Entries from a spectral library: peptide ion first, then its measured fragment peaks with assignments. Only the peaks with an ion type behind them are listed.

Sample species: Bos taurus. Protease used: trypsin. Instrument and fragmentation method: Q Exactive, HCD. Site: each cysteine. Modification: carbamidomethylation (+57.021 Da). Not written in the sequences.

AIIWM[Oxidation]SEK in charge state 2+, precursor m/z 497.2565
147.113	30	y1
157.133	100	a2
159.092	13	imm. W
185.128	54	b2
363.188	12	y3
510.223	16	y4
632.305	25	y5-CH4SO
696.301	51	y5
745.389	38	y6-CH4SO
809.388	62	y6
Estimated confidence: very high